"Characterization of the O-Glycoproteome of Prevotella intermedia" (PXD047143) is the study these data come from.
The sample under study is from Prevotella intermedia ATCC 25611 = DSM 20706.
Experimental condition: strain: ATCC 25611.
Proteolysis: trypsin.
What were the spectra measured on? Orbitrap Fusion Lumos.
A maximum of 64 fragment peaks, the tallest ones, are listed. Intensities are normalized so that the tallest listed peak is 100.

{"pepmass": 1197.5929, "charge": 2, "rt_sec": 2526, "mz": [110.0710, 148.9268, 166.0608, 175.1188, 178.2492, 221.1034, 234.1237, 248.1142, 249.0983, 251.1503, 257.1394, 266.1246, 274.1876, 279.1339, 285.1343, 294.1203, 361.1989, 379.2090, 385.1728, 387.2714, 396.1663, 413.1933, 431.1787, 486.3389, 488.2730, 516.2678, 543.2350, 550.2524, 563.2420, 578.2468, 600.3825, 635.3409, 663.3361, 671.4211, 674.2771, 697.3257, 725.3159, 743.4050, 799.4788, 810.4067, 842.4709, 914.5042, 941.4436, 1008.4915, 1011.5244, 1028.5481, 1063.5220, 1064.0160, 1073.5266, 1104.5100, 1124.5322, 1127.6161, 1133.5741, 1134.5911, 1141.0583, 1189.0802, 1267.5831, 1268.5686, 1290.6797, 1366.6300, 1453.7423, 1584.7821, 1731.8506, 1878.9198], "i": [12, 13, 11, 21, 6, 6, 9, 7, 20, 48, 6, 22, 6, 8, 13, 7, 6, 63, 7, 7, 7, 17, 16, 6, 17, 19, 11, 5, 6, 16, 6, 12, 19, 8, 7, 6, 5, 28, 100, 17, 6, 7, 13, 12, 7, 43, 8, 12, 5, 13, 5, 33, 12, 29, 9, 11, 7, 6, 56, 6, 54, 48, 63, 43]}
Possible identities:
1. IHQHFFMYYVNDGAANVLVR | confident
Modified residues: none | Formula: C111H160N30O28S | Calculated mass: 2393.1739 Da | Share of listed intensity explained: 77% | Bond coverage: 18 of 19 | Protein: Lipoprotein (D2S45_12470, A0A3R8G458) | Location: 135-154
Fragment ions: immonium H (110.07), y(1) (175.12), b(2) (251.15), HF-CO internal (257.14), HQ internal (266.12), y(2) (274.19), HF internal (285.13), b(3)-H2O (361.20), b(3) (379.21), y(3) (387.27), QHF internal (413.19), y(4) (486.34), a(4) (488.27), b(4) (516.27), HQHF internal (550.25), HFFM internal (563.24), y(5) (600.38), a(5) (635.34), b(5) (663.34), y(6) (671.42), y(8) (799.48), b(6) (810.41), y(9) (914.50), b(7) (941.44), y(17)++ (1008.49), y(10)-NH3 (1011.52), y(10) (1028.55), y(18)-H2O++ (1063.52), y(18)-NH3++ (1064.02), b(8) (1104.51), y(11) (1127.62), y(19)++ (1141.06), precursor-NH3++ (1189.08), y(12) (1290.68), b(10) (1366.63), y(13) (1453.74), y(14) (1584.78), y(15) (1731.85), y(16) (1878.92)